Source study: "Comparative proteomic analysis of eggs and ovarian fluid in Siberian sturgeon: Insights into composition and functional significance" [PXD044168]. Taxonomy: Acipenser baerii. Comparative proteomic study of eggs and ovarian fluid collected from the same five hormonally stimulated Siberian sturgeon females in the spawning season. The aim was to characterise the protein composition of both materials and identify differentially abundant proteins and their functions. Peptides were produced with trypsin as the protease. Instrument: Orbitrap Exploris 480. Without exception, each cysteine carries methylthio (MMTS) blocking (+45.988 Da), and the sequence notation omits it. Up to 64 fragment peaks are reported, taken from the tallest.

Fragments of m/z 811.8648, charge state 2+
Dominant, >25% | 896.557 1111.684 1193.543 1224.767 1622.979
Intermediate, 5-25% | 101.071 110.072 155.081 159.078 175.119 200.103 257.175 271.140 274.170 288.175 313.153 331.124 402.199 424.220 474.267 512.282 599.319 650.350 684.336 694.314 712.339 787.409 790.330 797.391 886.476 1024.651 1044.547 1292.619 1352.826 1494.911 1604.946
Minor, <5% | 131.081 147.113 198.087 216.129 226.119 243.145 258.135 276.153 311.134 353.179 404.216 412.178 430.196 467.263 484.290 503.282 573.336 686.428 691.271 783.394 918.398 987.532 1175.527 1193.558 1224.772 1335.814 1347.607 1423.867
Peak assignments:
  147.11 y1
  276.15 y2
  404.22 y3
  503.28 y4
  650.35 y5
  787.41 y6
  886.48 y7
  987.53 y8
  1044.55 y9
  1193.54 y10
  1292.62 y11
  159.08 b2
  331.12 b4
  430.20 b5
  1175.53 y10-H2O
  198.09 b3-H2O
  412.18 b5-H2O
  131.08 a2
  402.20 a5
  101.07 imm(Q)
  110.07 imm(H)
Likeliest peptide: GTGDVCGTVHFVQEK, probability 0.99
Formula: C68H107N19O23S2 | Mass error: -4.8 ppm | Bond coverage: 12 of 14 | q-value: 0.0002 | Neutral mass: 1621.715 Da | Order taken from the database: G1-T2, G3-D4
Probably mixed in: GAAAQLSKPLLVAEVR, charge 2, m/z 811.98; its peaks: y1 175.12, b3 200.10, b4 271.14, y4 474.27, b6 512.28, y5 573.34, b7 599.32, y8 896.56, y9 1024.65, y10 1111.68, y11 1224.77, y12 1352.83, y13 1423.87